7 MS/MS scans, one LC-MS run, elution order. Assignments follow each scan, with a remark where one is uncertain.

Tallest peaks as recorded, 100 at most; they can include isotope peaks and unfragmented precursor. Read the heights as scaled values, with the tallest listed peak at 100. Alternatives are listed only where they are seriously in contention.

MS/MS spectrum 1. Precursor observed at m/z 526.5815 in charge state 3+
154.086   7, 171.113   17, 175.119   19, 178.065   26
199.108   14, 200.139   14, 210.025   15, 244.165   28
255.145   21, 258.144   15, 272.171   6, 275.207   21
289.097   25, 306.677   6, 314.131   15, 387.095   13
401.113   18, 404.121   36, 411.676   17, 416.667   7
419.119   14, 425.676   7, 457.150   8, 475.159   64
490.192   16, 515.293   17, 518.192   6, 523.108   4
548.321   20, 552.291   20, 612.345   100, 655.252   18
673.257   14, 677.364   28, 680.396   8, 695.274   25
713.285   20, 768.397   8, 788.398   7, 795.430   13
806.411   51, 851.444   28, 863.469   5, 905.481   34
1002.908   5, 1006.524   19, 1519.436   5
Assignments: PT-CO internal at 171.113, PT internal at 199.108, y2 at 275.207, b2 at 289.097, b3-NH3 at 387.095, EEC[Carbamidomethyl]-H2O internal at 401.113, b3 at 404.121, EEC[Carbamidomethyl] internal at 419.119, b4-H2O at 457.150, b4 at 475.159, VEEC[Carbamidomethyl] internal at 518.192, y4 at 548.321, y9++ at 552.291, b6-H2O at 655.252, b6 at 673.257, y5 at 677.364, y6-H2O at 788.398, y6 at 806.411, y7 at 905.481, y8 at 1006.524
Candidate: C[Carbamidomethyl]QDAPTVEEC[Carbamidomethyl]IKK
Assignment confidence: 99%
Calculated monoisotopic mass: 1576.7225 Da
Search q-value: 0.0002
Observed mass: 1576.723 Da

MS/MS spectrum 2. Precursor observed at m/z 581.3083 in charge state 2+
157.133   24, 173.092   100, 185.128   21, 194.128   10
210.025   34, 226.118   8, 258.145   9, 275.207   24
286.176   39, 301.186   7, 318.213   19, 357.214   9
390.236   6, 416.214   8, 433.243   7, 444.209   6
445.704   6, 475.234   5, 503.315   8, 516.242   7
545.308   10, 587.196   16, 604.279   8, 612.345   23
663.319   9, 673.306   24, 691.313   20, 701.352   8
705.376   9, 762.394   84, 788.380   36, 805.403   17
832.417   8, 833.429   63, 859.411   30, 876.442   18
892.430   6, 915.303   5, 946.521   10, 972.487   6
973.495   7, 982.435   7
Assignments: -
Candidate: unknown
Observed mass: 1160.602 Da

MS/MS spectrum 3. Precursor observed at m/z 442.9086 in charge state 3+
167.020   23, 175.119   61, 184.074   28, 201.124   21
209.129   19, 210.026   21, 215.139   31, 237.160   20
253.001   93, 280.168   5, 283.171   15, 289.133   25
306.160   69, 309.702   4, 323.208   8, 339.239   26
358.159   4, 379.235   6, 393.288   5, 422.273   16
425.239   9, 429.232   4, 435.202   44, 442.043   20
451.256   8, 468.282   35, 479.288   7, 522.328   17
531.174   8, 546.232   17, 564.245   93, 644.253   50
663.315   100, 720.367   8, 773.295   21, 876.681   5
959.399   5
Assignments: y1 at 175.119, b2-NH3 at 209.129, b5++ at 283.171, y2-NH3 at 289.133, y2 at 306.160, b3 at 339.239, VEE internal at 358.159, EPVV internal at 425.239, y3 at 435.202, b4-NH3 at 451.256, b4 at 468.282, y4-H2O at 546.232, y4 at 564.245, y5 at 663.315
Candidate: [Delta:H(2)C(2)]-AKIEPVVEEMR
Assignment confidence: 90%
Calculated monoisotopic mass: 1325.7013 Da
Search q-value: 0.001
Observed mass: 1325.704 Da

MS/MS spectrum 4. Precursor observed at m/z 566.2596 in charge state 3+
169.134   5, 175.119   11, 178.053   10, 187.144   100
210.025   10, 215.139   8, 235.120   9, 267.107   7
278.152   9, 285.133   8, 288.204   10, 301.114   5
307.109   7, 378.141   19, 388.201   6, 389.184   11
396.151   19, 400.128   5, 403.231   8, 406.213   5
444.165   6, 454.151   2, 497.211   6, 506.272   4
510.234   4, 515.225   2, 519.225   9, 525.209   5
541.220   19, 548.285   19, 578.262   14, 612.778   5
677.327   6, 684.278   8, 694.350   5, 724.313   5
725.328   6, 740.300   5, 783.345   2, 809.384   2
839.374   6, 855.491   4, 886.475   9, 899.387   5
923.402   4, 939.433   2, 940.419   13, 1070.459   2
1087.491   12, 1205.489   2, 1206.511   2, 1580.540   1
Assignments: a2 at 187.144, b2 at 215.139, EH internal at 267.107, y2 at 278.152, HF internal at 285.133, GN[Deamidated]Q internal at 301.114, EEH-H2O internal at 378.141, y3-H2O at 388.201, y3-NH3 at 389.184, EEH internal at 396.151, y3 at 406.213, FTNF internal at 510.234, EHFT internal at 515.225, y5 at 578.262, y10++ at 612.778, y6 at 725.328, y7 at 839.374, y8-NH3 at 923.402, y8 at 940.419, y9-NH3 at 1070.459, y9 at 1087.491
Candidate: TIEEHFTNFGN[Deamidated]QMK
Assignment confidence: 98%
Calculated monoisotopic mass: 1695.7563 Da
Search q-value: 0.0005
Protein: Apolipoprotein C-I (apoc1, A0A1S3N6L4)
Observed mass: 1695.757 Da

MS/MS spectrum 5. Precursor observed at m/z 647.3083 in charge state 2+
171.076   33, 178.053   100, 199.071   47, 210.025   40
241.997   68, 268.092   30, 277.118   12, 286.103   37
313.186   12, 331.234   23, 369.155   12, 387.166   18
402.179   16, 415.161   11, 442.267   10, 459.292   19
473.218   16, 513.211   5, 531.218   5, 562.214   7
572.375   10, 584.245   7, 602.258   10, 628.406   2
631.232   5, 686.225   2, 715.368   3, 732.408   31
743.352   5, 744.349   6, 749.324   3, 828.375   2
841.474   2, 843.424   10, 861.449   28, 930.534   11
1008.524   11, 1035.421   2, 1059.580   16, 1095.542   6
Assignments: a2 at 171.076, b2 at 199.071, b3-H2O at 268.092, FE internal at 277.118, b3 at 286.103, IQA internal at 313.186, y3 at 331.234, C[Carbamidomethyl]IQ internal at 402.179, b4-H2O at 415.161, y4-NH3 at 442.267, y4 at 459.292, C[Carbamidomethyl]IQA internal at 473.218, b5 at 562.214, y5 at 572.375, y6 at 732.408, y7 at 861.449, y8 at 1008.524, y9 at 1095.542
Candidate: [Delta:H(2)C(2)]-DGSFEC[Carbamidomethyl]IQAIK
Assignment confidence: 90%
Calculated monoisotopic mass: 1292.6071 Da
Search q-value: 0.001
Observed mass: 1292.602 Da

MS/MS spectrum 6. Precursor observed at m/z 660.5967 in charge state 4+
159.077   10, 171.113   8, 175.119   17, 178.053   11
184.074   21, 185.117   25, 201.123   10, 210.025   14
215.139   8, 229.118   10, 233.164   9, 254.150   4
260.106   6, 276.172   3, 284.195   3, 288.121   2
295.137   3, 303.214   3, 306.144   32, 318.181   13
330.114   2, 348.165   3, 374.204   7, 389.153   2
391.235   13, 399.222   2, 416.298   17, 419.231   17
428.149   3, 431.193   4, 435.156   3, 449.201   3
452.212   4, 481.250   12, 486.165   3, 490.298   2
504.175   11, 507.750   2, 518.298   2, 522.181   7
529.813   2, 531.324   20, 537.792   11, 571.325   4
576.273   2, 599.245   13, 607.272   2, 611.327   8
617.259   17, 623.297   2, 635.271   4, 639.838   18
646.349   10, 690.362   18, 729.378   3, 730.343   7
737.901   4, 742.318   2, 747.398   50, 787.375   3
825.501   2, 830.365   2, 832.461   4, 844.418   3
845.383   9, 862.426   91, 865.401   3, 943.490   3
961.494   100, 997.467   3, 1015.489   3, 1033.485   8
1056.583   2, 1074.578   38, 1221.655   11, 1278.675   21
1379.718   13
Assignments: a2 at 159.077, IG internal at 171.113, y1 at 175.119, SI internal at 201.123, LT internal at 215.139, LD internal at 229.118, IGL internal at 284.195, b3 at 288.121, y2 at 303.214, TGF internal at 306.144, GFI internal at 318.181, y6++ at 374.204, LDIG internal at 399.222, y3 at 416.298, LTGF internal at 419.231, b4 at 435.156, y8++ at 481.250, b5-H2O at 504.175, b5 at 522.181, y4 at 531.324, y9++ at 537.792, a6 at 607.272, y10++ at 611.327, b6-H2O at 617.259, b6 at 635.271, y11++ at 639.838, y5 at 646.349, y12++ at 690.362, b7-H2O at 730.343, y13-H2O++ at 737.901, y6 at 747.398, y7-H2O at 844.418, y7 at 862.426, y8-H2O at 943.490, y8 at 961.494, b10 at 1033.485, y9 at 1074.578, y10 at 1221.655, y11 at 1278.675, y12 at 1379.718
Candidate: DATM[Oxidation]SILDIGLLTGFIVDTDDLKR with an M+1 precursor
Assignment confidence: 99%
Calculated monoisotopic mass: 2637.3571 Da
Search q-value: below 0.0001
Observed mass: 2638.358 Da (M+1 peak)

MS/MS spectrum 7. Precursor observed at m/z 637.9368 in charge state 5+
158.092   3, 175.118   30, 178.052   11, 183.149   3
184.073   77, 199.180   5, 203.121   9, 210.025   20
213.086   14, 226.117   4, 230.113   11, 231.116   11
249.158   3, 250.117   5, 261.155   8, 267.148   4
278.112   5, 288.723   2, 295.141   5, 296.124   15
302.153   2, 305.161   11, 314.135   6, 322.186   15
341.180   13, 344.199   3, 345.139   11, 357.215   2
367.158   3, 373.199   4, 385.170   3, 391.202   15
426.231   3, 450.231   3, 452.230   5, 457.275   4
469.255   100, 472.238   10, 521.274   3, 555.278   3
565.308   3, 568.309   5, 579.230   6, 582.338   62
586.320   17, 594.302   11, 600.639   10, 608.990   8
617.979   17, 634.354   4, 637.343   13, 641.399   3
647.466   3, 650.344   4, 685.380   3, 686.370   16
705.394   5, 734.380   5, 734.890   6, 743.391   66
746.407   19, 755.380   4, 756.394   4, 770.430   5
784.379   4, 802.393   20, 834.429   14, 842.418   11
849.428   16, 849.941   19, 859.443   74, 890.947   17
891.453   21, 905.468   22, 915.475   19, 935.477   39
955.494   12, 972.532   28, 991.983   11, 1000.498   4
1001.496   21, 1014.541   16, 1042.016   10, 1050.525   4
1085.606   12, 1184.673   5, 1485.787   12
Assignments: y1-NH3 at 158.092, y1 at 175.118, MV-CO internal at 203.121, b2-NH3 at 213.086, b2 at 230.113, MV internal at 231.116, NY-CO internal at 250.117, FF-CO internal at 267.148, NY internal at 278.112, FF internal at 295.141, PDT-H2O internal at 296.124, AMV internal at 302.153, y2-NH3 at 305.161, PDT internal at 314.135, y2 at 322.186, MVL internal at 344.199, b3 at 345.139, y5++ at 373.199, PDTA internal at 385.170, y3-NH3 at 452.230, y3 at 469.255, KDLD internal at 472.238, y4-NH3 at 565.308, b5-H2O at 568.309, y4 at 582.338, b5 at 586.320, b13-H2O++ at 734.380, b13++ at 743.391, b7-H2O at 784.379, b7 at 802.393, y6-NH3 at 842.418, b15++ at 849.428, y6 at 859.443, b16-H2O++ at 890.947, b16-H2O++ isotope at 891.453, b8 at 915.475, b17++ at 935.477, y7-NH3 at 955.494, y7 at 972.532, b18-H2O++ at 991.983, b9 at 1014.541, b19-NH3++ at 1042.016, b19++ at 1050.525, y8 at 1085.606, y9 at 1184.673, b13 at 1485.787
Candidate: TQDKITDIVKDLDPDTAMVLINYIFFR with an M+1 precursor
Assignment confidence: 99%
Calculated monoisotopic mass: 3183.6526 Da
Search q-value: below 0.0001
Protein: Alpha-1-antitrypsin homolog (LOC106608112, A0A1S3SAE4)
Observed mass: 3184.648 Da (M+1 peak)

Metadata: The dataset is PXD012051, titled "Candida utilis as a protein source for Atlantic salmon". Sample origin: Salmo salar. The sample: material: blood plasma. Protease for the digest: trypsin. Acquisition was done on Q Exactive.